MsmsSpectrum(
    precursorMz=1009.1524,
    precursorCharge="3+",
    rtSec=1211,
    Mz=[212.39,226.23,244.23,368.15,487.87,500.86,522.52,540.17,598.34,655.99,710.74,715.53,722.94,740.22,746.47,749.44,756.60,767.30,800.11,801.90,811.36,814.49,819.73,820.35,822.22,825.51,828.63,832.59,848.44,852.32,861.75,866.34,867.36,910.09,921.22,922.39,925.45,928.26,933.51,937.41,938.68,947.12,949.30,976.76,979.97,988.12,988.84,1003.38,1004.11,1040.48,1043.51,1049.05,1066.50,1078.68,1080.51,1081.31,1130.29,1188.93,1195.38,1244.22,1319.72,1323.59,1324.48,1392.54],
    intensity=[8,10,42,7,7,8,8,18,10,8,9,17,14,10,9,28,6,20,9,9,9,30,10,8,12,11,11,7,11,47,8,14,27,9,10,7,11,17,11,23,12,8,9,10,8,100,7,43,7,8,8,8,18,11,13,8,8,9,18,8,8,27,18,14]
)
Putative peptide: PPTEDQVVAEEQPNATM(+15.99)ETKVTGQGQPK
How sure: 0.99
Mods: oxidation on M17
Monoisotopic mass: 3024.4346 Da
Mass error: +0.3 ppm
Matched intensity: 42%
Species: Caenorhabditis elegans
Neutral mass: 3024.435 Da
Order taken from the database: P1-D5, Q6-V7, P13-N14, A15-T16, M17-E18, T19-K20, V21-Q26, P27-K28
Annotated peaks: y2 at 244.23, y10++ at 522.52, b5 at 540.17, y14++ at 746.47, b7 at 767.30, y8 at 814.49, b8-H2O at 848.44, y16++ at 852.32, b8 at 866.34, y9-NH3 at 925.45, b9 at 937.41, parent-H2O+++ at 1003.38, y10 at 1043.51, b10 at 1066.50, y20++ at 1080.51, y21++ at 1130.29, b11 at 1195.38, y12 at 1319.72, b12 at 1323.59, b12 isotope at 1324.48

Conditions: The biological material was derived from Caenorhabditis elegans. Recorded for this sample: strain: N2; genotype: wild type; material: whole worms; time: young adult; extract: amyloid enrichment (water-recovered, NaCl-precipitated insoluble fraction). Digest: trypsin. Precursors were fragmented using HCD; instrument: Orbitrap Fusion Lumos. The fragment scans are low resolution (about ±0.5 m/z).